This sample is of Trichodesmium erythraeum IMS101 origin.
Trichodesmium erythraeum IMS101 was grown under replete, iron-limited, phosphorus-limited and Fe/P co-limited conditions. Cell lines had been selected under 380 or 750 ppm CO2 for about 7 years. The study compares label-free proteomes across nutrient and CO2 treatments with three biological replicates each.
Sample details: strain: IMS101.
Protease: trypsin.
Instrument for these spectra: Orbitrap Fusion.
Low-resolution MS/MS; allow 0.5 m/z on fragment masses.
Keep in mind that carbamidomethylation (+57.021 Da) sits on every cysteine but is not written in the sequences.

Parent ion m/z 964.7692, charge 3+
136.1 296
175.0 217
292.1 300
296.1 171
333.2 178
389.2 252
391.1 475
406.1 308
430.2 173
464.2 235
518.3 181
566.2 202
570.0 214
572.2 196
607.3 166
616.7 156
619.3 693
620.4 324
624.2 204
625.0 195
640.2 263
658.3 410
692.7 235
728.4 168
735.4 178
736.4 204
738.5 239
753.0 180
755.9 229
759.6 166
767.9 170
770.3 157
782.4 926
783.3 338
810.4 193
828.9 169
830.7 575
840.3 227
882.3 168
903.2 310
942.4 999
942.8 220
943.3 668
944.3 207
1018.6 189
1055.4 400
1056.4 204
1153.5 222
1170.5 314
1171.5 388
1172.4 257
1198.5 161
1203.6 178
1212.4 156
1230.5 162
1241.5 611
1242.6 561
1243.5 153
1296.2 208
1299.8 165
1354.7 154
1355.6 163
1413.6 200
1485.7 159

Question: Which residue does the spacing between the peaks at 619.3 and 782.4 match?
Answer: The residue mass of tyrosine (Y) is 163.1, which matches the gap of 163.1.

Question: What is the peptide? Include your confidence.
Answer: YQNYLAQENNGNELADICYTANTGR [99%]

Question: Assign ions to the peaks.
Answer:
136.1 Y immonium
175.0 y1
292.1 b2
333.2 y3
389.2 b3-NH3
406.1 b3
430.2 y4-NH3
518.3 y5
619.3 y6
620.4 y6 M+1
736.4 b6-NH3
770.3 b13++
782.4 y7
783.3 y7 M+1
942.4 y8
1055.4 y9
1056.4 y9 M+1
1153.5 y21-H2O++ or y10-NH3
1170.5 y10
1241.5 y11
1242.6 y11 M+1
1354.7 y12
1355.6 y12 M+1

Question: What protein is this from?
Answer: Beta-ketoacyl synthase (Tery_3822, Q10Y08), residues 498 to 522.